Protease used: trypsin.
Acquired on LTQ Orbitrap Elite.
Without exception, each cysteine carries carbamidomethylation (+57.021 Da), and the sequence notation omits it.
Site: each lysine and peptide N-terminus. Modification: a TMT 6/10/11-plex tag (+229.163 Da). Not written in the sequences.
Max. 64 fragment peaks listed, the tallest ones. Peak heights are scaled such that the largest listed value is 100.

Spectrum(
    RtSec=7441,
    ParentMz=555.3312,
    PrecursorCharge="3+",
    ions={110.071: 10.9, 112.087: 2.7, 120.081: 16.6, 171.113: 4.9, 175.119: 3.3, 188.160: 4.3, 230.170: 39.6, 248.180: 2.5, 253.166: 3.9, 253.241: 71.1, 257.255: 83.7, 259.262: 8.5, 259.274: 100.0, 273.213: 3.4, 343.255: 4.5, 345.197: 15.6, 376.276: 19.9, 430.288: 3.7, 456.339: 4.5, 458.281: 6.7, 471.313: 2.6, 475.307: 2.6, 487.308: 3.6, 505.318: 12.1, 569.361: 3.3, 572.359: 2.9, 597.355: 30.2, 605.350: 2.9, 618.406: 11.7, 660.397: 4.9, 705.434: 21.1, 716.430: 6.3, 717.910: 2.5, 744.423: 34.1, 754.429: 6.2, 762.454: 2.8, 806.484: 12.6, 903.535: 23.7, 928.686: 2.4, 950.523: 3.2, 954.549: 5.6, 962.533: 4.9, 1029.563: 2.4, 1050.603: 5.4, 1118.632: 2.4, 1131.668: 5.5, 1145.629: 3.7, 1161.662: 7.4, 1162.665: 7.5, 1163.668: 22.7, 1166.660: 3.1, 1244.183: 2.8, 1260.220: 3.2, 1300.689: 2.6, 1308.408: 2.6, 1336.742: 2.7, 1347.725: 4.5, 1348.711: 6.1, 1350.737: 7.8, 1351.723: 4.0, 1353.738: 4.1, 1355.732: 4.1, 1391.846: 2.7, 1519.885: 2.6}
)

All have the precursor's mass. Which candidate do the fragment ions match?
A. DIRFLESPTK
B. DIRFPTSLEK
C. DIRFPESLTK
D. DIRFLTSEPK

Candidate B. A count of matched b and y ions gives 6 for A, 11 for B, 7 for C and 6 for D.

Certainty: 99%
Explained peaks:
| m/z | ion |
|---|---|
| 376.28 | y1 |
| 505.32 | y2 |
| 253.17 | y2^2+ |
| 618.41 | y3 |
| 705.43 | y4 |
| 806.48 | y5 |
| 903.54 | y6 |
| 1050.60 | y7 |
| 660.40 | y9^2+ |
| 345.20 | b1 |
| 458.28 | b2 |
| 487.31 | y2-H2O |
| 597.36 | b3-NH3 |
| 744.42 | b4-NH3 |
| 1029.56 | b7-NH3 |
| 430.29 | a2 |
| 112.09 | imm. R-NH3 |
| 120.08 | imm. F |
| 230.17 | cleaved tag |